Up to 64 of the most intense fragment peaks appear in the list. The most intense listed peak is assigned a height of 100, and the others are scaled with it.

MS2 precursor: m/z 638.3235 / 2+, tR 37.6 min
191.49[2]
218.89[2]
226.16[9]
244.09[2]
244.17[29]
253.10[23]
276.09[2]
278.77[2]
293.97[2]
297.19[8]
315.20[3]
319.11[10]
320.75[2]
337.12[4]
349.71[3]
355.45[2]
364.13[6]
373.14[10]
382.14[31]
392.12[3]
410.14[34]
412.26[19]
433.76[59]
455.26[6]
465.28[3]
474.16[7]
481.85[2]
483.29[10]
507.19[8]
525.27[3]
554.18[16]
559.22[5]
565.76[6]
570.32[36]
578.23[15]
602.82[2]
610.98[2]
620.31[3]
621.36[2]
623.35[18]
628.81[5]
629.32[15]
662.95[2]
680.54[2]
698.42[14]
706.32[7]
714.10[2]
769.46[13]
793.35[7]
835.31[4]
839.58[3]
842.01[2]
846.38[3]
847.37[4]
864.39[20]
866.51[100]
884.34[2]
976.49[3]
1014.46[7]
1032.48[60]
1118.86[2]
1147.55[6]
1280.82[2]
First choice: KKEPSKAETEE, 75%; alternatively KKPESKAETEE, 10%
Two adjacent residues could be the other way round.
Precursor neutral mass: 1274.632 Da
Fragment ions under the best match:
507.19  y4
578.23  y5
706.32  y6
793.35  y7
1147.55  y10
483.29  b4
570.32  b5
698.42  b6
349.71  b6(2+)
769.46  b7
565.76  y10-NH3(2+)
465.28  b4-H2O
629.32  p-H2O(2+)

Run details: The sample originates from Homo sapiens. Experimental condition: material: peripheral blood mononuclear cells; clinical group: acute myeloid leukemia; extract: HLA-bound peptides (immunoprecipitation). These peptides were analyzed without prior protease digestion. Note that fragmentation was by CID.